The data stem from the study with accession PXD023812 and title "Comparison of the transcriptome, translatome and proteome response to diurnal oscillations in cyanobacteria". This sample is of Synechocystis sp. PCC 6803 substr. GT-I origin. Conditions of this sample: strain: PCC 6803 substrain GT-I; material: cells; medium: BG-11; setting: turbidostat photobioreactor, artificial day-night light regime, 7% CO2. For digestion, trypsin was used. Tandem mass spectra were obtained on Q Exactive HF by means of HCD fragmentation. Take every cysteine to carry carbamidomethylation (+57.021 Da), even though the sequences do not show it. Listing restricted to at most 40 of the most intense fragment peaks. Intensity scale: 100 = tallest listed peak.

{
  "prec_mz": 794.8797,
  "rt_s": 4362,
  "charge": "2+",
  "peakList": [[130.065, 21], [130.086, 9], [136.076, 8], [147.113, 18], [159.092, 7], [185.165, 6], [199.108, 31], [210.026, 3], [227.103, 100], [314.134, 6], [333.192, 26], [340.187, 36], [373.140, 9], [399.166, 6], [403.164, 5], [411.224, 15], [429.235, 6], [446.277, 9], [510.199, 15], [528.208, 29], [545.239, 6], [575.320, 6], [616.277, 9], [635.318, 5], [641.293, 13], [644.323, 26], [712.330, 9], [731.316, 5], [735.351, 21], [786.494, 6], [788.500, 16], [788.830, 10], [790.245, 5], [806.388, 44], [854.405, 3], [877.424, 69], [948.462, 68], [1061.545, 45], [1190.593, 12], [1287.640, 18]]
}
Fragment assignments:
147.113: y1 +K
333.192: y2 +W
446.277: y3 +L
575.320: y4 +E
735.351: y5 +C
806.388: y6 +A
877.424: y7 +A
948.462: y8 +A
1061.545: y9 +L
1190.593: y10 +E
1287.640: y11 +P
644.323: y11(2+)
399.166: b3 +[Formyl]-WSP
528.208: b4 +E
641.293: b5 +L
712.330: b6 +A
854.405: b8 +AA
130.086: y1-NH3
635.318: y11-H2O(2+)
510.199: b4-H2O
199.108: int(PE-CO)
227.103: int(PE)
314.134: int(SPE)
340.187: int(PEL)
403.164: int(CEL)
411.224: int(PELA)
159.092: imm. W
Call: [Formyl]-WSPELAAACELWK [75%]; else WS[Formyl]PELAAACELWK [15%]
From protein: Ribulose bisphosphate carboxylase large chain (cbbL, P54205)
Taxon: Synechocystis sp.
Precursor neutral mass: 1587.745 Da